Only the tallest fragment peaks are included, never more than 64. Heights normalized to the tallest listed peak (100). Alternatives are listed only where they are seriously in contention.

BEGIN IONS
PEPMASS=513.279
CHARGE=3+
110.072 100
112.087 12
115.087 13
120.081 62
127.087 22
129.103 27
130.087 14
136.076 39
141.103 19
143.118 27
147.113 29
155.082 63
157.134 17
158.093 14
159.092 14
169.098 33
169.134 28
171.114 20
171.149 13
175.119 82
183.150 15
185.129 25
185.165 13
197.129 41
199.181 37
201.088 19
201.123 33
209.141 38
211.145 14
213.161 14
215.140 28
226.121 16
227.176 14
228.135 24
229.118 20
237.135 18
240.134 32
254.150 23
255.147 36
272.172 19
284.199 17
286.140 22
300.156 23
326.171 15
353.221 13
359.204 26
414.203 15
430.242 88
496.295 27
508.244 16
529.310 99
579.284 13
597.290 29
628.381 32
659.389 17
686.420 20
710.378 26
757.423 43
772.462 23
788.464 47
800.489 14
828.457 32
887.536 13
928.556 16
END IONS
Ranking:
  ELDPAALAEVVASPR (99%)
Calculated mass: 1536.8148 Da
Organism: Streptomyces rimosus
Identified fragments: {"immonium R-NH3": 112.087, "y1-NH3": 158.093, "y1": 175.119, "a2": 215.140, "int PAA": 240.134, "y2-NH3": 255.147, "y2": 272.172, "int AEV": 300.156, "int LDP": 326.171, "int PAAL": 353.221, "y3": 359.204, "y4": 430.242, "b5-H2O": 508.244, "y5": 529.310, "b6-H2O": 579.284, "b6": 597.290, "y6": 628.381, "b7": 710.378, "y7": 757.423, "y8": 828.457}

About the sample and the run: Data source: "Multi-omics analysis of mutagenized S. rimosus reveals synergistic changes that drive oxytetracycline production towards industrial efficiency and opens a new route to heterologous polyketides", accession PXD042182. The sample was taken from Streptomyces rimosus subsp. rimosus. Conditions of this sample: material: cells. Digestion of the proteins employed trypsin. The data come from Q Exactive HF. Peaks come from MaxQuant's processed lists, in which most multiply charged fragments are given as 1+.